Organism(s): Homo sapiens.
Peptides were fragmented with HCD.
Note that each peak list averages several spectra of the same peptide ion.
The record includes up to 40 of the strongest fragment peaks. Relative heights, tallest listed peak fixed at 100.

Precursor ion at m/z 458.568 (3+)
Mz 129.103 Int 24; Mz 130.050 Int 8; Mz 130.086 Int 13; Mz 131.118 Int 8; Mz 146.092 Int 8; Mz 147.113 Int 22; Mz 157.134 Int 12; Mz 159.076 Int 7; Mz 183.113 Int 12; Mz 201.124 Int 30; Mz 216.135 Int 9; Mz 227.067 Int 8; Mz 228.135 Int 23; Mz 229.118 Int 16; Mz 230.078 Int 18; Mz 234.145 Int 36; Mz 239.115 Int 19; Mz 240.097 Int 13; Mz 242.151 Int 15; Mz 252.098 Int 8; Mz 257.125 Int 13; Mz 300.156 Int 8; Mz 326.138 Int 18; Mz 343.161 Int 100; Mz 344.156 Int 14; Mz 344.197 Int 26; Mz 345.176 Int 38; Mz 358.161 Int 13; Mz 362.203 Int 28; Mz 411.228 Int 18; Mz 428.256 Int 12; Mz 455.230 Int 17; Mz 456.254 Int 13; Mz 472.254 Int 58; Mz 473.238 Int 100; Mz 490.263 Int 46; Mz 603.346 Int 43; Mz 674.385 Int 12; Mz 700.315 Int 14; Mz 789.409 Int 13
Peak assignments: y_1 +K (147.113); y_2 +S (234.145); y_3 +Q (362.203); y_4 +Q (490.263); y_5 +L (603.346); y_6 +A (674.385); y_7 +D (789.409); b_2 +LN (228.135); b_3 +D (343.161); b_6 +LED (700.315); y_1-H2O (129.103); y_1-NH3 (130.086); y_2-H2O (216.135); y_3-H2O (344.197); y_3-NH3 (345.176); y_4-H2O (472.254); y_4-NH3 (473.238); b_3-NH3 (326.138); int DL-CO (201.124); int DL (229.118); int ND (230.078); int LQ (242.151); int QQ (257.125); int DAL (300.156); int QQS (344.156); int DLE (358.161)
Potential peptides: {"LNDLEDALQQSK": 0.99}
Molecular formula: C57H96N16O23; Theoretical neutral mass: 1372.6834 Da; Matched intensity: 82%; Bond coverage: 9 of 11; Stretches of unproven order: L1-N2, L4-E5